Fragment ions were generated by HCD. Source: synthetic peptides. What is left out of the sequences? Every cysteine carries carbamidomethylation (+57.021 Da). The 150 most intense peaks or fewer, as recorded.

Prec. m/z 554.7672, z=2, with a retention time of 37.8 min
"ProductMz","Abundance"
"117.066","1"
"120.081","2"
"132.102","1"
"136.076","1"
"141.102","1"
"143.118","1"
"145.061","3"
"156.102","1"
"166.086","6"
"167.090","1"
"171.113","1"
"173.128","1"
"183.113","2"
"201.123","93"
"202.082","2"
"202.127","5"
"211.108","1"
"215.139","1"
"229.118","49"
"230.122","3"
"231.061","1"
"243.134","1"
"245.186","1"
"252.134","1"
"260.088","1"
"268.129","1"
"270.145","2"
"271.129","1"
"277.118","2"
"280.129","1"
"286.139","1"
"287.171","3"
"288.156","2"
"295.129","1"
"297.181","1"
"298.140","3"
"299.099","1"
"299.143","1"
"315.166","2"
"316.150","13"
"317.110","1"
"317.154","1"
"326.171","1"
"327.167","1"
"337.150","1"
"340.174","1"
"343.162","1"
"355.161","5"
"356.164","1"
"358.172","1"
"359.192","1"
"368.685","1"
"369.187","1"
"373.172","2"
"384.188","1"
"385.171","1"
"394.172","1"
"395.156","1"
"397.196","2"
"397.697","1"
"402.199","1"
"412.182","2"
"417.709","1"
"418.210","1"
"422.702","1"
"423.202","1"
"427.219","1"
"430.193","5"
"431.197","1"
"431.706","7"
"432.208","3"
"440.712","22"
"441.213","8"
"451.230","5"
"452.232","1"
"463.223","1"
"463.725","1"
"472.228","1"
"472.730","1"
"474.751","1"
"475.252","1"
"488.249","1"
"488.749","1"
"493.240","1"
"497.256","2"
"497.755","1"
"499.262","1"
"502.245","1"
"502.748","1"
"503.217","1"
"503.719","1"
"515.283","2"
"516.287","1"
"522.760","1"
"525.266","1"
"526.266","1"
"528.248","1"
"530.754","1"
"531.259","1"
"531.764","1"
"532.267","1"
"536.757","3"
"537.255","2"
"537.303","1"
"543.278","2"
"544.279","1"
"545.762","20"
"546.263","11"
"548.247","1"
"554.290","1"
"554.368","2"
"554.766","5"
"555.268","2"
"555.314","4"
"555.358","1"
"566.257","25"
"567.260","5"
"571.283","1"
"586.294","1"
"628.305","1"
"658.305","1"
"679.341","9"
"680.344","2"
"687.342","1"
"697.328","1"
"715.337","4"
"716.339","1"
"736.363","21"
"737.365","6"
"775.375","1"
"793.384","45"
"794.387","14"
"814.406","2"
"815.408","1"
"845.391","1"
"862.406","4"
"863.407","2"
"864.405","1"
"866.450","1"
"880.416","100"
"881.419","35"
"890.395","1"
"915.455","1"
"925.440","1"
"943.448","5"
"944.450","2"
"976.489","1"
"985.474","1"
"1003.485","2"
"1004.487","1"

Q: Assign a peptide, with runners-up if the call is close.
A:
  DLSGGIDREF (confidence 99%)

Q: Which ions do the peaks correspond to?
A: 166.086 (y1), 295.129 (y2), 451.230 (y3), 566.257 (y4), 679.341 (y5), 340.174 (y5++), 736.363 (y6), 368.685 (y6++), 793.384 (y7), 397.196 (y7++), 880.416 (y8), 440.712 (y8++), 497.256 (y9++), 229.118 (b2), 316.150 (b3), 373.172 (b4), 430.193 (b5), 543.278 (b6), 658.305 (b7), 814.406 (b8), 943.448 (b9), 472.228 (b9++), 277.118 (y2-H2O), 548.247 (y4-H2O), 775.375 (y7-H2O), 862.406 (y8-H2O), 431.706 (y8-H2O++), 488.249 (y9-H2O++), 211.108 (b2-H2O), 298.140 (b3-H2O), 355.161 (b4-H2O), 412.182 (b5-H2O), 525.266 (b6-H2O), 925.440 (b9-H2O), 463.223 (b9-H2O++), 201.123 (a2), 288.156 (a3), 402.199 (a5), 515.283 (a6), 915.455 (a9), 545.762 (prec-H2O++), 554.766 (prec++), 117.066 (internal-SG-CO), 143.118 (internal-GI-CO), 145.061 (internal-SG), 171.113 (internal-GI), 202.082 (internal-SGG), 286.139 (internal-GID), 315.166 (internal-LSGG), 343.162 (internal-GGID), 120.081 (imm. F), 167.090 (y1 M+1), 202.127 (a2 M+1), 230.122 (b2 M+1), 299.143 (b3-H2O M+1), 317.154 (b3 M+1), 356.164 (b4-H2O M+1), 369.187 (y6++ M+1), 397.697 (y7++ M+1), 431.197 (b5 M+1), 432.208 (y8-H2O++ M+1), 441.213 (y8++ M+1), 452.232 (y3 M+1), 463.725 (b9-H2O++ M+1), 472.730 (b9++ M+1), 488.749 (y9-H2O++ M+1), 497.755 (y9++ M+1), 516.287 (a6 M+1), 526.266 (b6-H2O M+1), 544.279 (b6 M+1), 546.263 (prec-H2O++ M+1), 555.268 (prec++ M+1), 567.260 (y4 M+1), 680.344 (y5 M+1), 737.365 (y6 M+1), 794.387 (y7 M+1), 815.408 (b8 M+1), 863.407 (y8-H2O M+1), 864.405 (y8-H2O M+2), 881.419 (y8 M+1), 944.450 (b9 M+1)

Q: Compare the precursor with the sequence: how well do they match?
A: The error is +0.2 ppm, given a calculated m/z of 554.7671.

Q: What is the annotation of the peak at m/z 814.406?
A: The signal at m/z 814.406 corresponds to b8, namely the first 8 residues (DLSGGIDR), charge 1+.